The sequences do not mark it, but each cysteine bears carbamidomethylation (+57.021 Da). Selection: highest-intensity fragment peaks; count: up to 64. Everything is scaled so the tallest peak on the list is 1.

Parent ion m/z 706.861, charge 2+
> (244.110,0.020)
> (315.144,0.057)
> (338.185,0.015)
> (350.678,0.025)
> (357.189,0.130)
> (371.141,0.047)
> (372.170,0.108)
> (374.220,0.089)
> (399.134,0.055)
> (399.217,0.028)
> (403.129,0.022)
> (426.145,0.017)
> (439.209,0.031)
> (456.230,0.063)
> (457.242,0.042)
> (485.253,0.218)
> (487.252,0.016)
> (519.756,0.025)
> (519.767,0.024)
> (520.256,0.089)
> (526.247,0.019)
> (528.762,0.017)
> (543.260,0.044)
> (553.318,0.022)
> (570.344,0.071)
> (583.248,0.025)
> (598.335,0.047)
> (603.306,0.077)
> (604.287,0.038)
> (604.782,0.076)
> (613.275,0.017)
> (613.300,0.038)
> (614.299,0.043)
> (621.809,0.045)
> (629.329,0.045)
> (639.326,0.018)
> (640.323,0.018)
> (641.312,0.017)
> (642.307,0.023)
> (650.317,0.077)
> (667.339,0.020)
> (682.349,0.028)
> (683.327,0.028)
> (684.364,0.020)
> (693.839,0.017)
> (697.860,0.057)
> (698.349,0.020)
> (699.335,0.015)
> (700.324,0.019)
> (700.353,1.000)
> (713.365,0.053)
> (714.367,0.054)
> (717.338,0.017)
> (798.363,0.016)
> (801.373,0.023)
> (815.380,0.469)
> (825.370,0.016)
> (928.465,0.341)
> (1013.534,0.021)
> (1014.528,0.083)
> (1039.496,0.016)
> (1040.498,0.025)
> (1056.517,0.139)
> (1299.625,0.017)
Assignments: 700.353 [y6], 815.380 [y7], 928.465 [y8], 485.253 [b4], 1056.517 [y9], 357.189 [b3], 372.170 [internal-GWQ], 520.256 [y9-NH3^2+], 603.306 [y5], 650.317 [y11^2+], 570.344 [a5], 456.230 [y4], 315.144 [internal-WQ], 697.860 [precursor-H2O^2+], 713.365 [b6], 598.335 [b5], 621.809 [y10^2+], 543.260 [internal-WQID], 613.300 [y10-NH3^2+], 439.209 [y4-NH3], 682.349 [y6-H2O], 683.327 [y6-NH3], 399.217 [y3], 350.678 [y6^2+], 519.756 [y9-H2O^2+], 244.110 [internal-GW], 698.349 [precursor-NH3^2+], 641.312 [y11-H2O^2+], 528.762 [y9^2+], 1299.625 [y11], 1039.496 [y9-NH3], 798.363 [y7-NH3]
Best match: LGWQIDPFGHSR
Estimated probability: 0.50
Could also be: IGWQIDPFGHSR (confidence 0.50)

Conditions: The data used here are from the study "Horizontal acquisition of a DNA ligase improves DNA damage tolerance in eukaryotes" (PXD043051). Taxonomy: Adineta vaga. Sample conditions: material: whole animal soluble protein extract. The proteins were cleaved with trypsin. Acquisition was done on timsTOF Pro.